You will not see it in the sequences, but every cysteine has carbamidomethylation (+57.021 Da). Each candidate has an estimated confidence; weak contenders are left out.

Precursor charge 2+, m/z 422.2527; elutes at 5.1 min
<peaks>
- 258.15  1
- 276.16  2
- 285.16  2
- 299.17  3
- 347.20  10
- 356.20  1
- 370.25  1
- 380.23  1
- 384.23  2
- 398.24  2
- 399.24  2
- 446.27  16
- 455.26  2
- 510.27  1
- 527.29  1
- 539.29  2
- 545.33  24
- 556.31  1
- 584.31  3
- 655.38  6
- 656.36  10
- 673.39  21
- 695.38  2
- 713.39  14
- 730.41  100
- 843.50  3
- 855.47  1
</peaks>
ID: LGQVVAEK
Confidence: 99%
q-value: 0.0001
Neutral mass: 842.491 Da
Order not shown by the fragments: E7-K8
Ions assigned:
<peaks>
- 258.15  1 y2-18
- 276.16  2 y2
- 285.16  2 GQV internal
- 299.17  3 b3
- 347.20  10 y3
- 356.20  1 ?
- 370.25  1 a4
- 380.23  1 b4-18
- 384.23  2 GQVV internal
- 398.24  2 b4
- 399.24  2 ?
- 446.27  16 y4
- 455.26  2 ?
- 510.27  1 ?
- 527.29  1 ?
- 539.29  2 ?
- 545.33  24 y5
- 556.31  1 ?
- 584.31  3 ?
- 655.38  6 y6-18
- 656.36  10 y6-17
- 673.39  21 y6
- 695.38  2 ?
- 713.39  14 y7-17
- 730.41  100 y7
- 843.50  3 ?
- 855.47  1 ?
</peaks>

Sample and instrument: In terms of species, the sample is from Phytophthora nicotianae. Sample conditions: material: zoospore flagella membrane fraction; time: zoospore stage; medium: V8 liquid medium, then 2% water agar for 7 days, zoospores released in water; extract: membrane-enriched (Mem-PER), SDS-PAGE gel band in-gel tryptic digest. Protease for the digest: trypsin. Instrument: timsTOF Pro.